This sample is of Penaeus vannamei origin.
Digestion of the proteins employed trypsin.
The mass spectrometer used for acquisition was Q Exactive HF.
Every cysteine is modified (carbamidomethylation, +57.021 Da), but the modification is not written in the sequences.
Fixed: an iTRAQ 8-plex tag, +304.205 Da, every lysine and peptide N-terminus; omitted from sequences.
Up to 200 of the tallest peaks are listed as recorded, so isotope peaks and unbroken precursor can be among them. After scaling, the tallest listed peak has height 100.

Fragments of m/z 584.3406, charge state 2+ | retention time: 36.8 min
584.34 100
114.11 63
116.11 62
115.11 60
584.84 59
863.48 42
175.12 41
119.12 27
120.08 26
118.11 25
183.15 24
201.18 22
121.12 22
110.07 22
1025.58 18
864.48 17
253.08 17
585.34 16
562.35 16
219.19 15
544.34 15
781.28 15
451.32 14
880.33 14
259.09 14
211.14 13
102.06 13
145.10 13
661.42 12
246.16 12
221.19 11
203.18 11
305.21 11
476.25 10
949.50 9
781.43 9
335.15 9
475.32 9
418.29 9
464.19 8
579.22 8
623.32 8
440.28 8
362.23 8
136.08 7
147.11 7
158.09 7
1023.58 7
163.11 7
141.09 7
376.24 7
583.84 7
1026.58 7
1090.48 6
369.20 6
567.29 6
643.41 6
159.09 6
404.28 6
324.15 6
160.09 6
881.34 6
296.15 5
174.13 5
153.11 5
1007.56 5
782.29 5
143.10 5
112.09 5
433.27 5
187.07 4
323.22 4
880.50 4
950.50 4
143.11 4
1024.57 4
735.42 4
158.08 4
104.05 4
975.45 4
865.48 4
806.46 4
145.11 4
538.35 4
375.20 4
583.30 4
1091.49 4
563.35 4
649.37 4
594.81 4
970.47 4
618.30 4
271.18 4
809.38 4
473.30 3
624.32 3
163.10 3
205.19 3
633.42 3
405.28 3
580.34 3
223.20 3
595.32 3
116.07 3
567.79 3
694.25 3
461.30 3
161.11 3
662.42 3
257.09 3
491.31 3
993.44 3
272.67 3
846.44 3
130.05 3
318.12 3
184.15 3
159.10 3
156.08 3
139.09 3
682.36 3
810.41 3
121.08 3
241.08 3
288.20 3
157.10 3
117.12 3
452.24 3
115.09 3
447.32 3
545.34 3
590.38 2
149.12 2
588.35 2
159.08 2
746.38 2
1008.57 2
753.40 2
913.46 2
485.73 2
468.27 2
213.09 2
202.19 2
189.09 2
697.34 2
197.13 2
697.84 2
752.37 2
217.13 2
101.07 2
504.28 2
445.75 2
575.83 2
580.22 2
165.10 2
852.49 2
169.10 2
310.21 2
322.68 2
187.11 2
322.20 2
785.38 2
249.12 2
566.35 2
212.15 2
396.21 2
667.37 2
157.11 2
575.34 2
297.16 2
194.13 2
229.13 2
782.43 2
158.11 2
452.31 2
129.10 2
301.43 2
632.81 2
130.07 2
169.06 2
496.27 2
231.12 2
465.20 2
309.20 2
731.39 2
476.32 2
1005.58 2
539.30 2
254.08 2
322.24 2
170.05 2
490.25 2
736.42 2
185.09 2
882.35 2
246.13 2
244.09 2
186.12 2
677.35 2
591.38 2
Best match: GAFSNVLR
Certainty: 90%
Modifications: only the fixed ones
Error: -4.1 ppm
Explained intensity: 42%
Cleavages seen: 7 of 7
Precursor neutral mass: 1166.667 Da
Order not shown by the fragments: none
Marked peaks: 112.09 is imm R-17 | 114.11 is reporter | 115.11 is reporter | 116.11 is reporter | 117.12 is reporter | 118.11 is reporter | 119.12 is reporter | 121.12 is reporter | 157.11 is y(1)-18 | 158.09 is y(1)-17 | 175.12 is y(1) | 271.18 is y(2)-17 | 288.20 is y(2) | 362.23 is b(1) | 433.27 is b(2) | 575.34 is parent-18^2 | 575.83 is parent-17^2 | 580.34 is b(3) | 584.34 is parent^2 | 584.84 is parent^2 iso1 | 585.34 is parent^2 iso2 | 588.35 is y(5) | 649.37 is b(4)-18 | 667.37 is b(4) | 735.42 is y(6) | 781.43 is b(5) | 782.43 is b(5) iso1 | 806.46 is y(7) | 852.49 is a(6) | 863.48 is b(6)-17 | 864.48 is b(6)-17 iso1 | 865.48 is b(6)-17 iso2 | 880.50 is b(6)